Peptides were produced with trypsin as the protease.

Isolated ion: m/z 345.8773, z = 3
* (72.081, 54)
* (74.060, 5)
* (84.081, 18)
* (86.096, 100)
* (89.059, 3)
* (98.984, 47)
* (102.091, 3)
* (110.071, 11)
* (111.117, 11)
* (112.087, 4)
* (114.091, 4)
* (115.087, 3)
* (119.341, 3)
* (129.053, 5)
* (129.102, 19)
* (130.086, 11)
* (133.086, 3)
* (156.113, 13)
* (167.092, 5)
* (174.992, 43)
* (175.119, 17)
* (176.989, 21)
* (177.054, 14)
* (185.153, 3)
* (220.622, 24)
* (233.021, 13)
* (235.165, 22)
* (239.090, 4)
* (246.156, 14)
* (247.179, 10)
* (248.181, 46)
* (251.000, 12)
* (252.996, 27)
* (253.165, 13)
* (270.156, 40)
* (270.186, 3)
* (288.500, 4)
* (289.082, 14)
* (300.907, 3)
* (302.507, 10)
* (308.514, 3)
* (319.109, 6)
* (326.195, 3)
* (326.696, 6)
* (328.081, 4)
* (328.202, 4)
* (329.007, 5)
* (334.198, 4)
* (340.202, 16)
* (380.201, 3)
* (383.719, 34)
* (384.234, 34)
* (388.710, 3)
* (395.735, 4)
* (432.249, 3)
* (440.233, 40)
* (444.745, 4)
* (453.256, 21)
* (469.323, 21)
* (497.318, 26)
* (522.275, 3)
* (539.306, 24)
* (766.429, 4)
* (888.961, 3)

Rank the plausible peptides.
LRGGIVH[+57.0215]AR
Reliability: highly likely, 90%

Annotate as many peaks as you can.
* 72.081 = imm(V)
* 86.096 = imm(L/I)
* 110.071 = imm(H)
* 112.087 = imm(R-NH3)
* 175.119 = y1
* 220.622 = y3 2+
* 246.156 = y2
* 253.165 = b2-NH3
* 270.156 = y4 2+
* 326.696 = y5 2+
* 340.202 = p-NH3 3+
* 383.719 = y7 2+
* 384.234 = b4
* 395.735 = b7 2+
* 440.233 = y3
* 453.256 = y8-NH3 2+
* 469.323 = a5
* 497.318 = b5
* 522.275 = y4-NH3
* 539.306 = y4
* 766.429 = y7

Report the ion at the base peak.
At m/z 86.096 the ion is imm(L/I), which denotes the immonium ion of leucine or isoleucine.